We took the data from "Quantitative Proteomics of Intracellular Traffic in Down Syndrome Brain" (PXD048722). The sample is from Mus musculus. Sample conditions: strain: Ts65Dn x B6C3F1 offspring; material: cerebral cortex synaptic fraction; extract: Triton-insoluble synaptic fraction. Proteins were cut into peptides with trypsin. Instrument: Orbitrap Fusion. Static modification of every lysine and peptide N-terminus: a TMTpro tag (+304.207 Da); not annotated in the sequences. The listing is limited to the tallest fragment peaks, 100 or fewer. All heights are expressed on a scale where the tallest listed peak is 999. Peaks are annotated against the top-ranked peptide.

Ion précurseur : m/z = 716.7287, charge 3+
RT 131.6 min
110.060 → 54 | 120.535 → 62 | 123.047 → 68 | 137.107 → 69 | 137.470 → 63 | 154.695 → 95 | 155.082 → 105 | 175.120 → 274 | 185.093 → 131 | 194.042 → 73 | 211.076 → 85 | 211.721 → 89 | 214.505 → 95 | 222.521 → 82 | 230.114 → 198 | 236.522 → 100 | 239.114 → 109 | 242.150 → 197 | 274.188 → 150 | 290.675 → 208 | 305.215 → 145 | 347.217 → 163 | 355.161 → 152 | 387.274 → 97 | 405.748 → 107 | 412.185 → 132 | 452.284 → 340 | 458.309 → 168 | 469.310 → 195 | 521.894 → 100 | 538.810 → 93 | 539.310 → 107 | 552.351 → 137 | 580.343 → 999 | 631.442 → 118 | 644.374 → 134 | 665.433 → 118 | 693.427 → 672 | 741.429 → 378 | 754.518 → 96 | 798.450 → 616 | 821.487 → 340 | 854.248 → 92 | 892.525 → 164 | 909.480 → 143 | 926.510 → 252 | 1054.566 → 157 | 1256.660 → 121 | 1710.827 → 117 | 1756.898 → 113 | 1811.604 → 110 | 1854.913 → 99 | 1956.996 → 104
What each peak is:
| m/z | ion |
|---|---|
| 175.120 | y1 +R |
| 274.188 | y2 +V |
| 387.274 | y3 +I |
| 458.309 | y4 +A |
| 644.374 | y6 +GE |
| 741.429 | y7 +P |
| 798.450 | y8 +G |
| 926.510 | y9 +Q |
| 1054.566 | y10 +Q |
| 1256.660 | y12 +TT |
| 452.284 | b1 +F |
| 580.343 | b2 +Q |
| 693.427 | b3 +L |
| 821.487 | b4 +Q |
| 892.525 | b5 +A |
| 909.480 | y9-NH3 |
| 552.351 | a2 |
| 665.433 | a3 |
| 155.082 | internal GP |
| 230.114 | internal TQ |
| 242.150 | internal QL |
| 355.161 | internal PGEA |
| 305.215 | whole tag |
Candidate sequences:
- FQLQATTQQGPGEAIVR (firm, 99%)
Precursor error: -0.8 ppm
Intensity explained: 66%
Bond coverage: 14 of 16
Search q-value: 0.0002
Precursor neutral mass: 2147.164 Da
Stretches of unproven order: G12-E13